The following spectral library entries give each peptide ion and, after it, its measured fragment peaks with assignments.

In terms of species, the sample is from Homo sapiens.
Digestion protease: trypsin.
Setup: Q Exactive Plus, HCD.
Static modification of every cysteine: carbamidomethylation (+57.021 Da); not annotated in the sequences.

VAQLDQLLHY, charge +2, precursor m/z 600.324
Mz 101.071 | int 80 | ion imm(Q)
Mz 102.056 | int 10
Mz 110.072 | int 85 | ion imm(H)
Mz 120.081 | int 67
Mz 129.102 | int 22
Mz 130.086 | int 14
Mz 132.081 | int 5
Mz 136.076 | int 61 | ion imm(Y)
Mz 143.118 | int 66 | ion a2+
Mz 147.112 | int 17
Mz 159.077 | int 5
Mz 159.091 | int 4
Mz 171.113 | int 49 | ion b2+
Mz 173.128 | int 46
Mz 175.119 | int 19
Mz 183.076 | int 12
Mz 183.113 | int 5
Mz 196.144 | int 4
Mz 197.128 | int 22
Mz 200.103 | int 29 | ion int. AQ
Mz 201.123 | int 12
Mz 211.144 | int 4
Mz 214.155 | int 15 | ion int. QL-CO
Mz 215.139 | int 4
Mz 223.155 | int 6 | ion int. LH-CO
Mz 225.124 | int 6
Mz 233.165 | int 6
Mz 242.150 | int 10 | ion int. QL
Mz 243.133 | int 4
Mz 244.092 | int 19 | ion int. DQ
Mz 246.123 | int 9
Mz 251.102 | int 12
Mz 251.150 | int 23 | ion int. LH
Mz 258.144 | int 4
Mz 279.097 | int 13
Mz 286.140 | int 4
Mz 299.171 | int 38 | ion b3+
Mz 301.129 | int 15 | ion y2-H2O+
Mz 319.140 | int 100 | ion y2+
Mz 357.177 | int 37 | ion int. QLD
Mz 401.732 | int 4
Mz 415.727 | int 5
Mz 432.223 | int 28 | ion y3+
Mz 455.758 | int 5
Mz 468.209 | int 9
Mz 470.260 | int 10 | ion int. LDQL
Mz 506.266 | int 35 | ion y8-H2O++
Mz 541.369 | int 11
Mz 545.306 | int 14 | ion y4+
Mz 581.295 | int 6
Mz 607.319 | int 14
Mz 642.860 | int 9
Mz 656.339 | int 13 | ion y5-NH3+
Mz 660.355 | int 9
Mz 673.369 | int 6 | ion y5+
Mz 682.345 | int 11
Mz 693.394 | int 6
Mz 720.399 | int 12
Mz 788.390 | int 41 | ion y6+
Mz 870.479 | int 11
Mz 901.476 | int 50 | ion y7+
Mz 1012.521 | int 18
Mz 1029.533 | int 5 | ion y8+
Mz 1100.572 | int 17 | ion y9+
Confidence: very high, 99%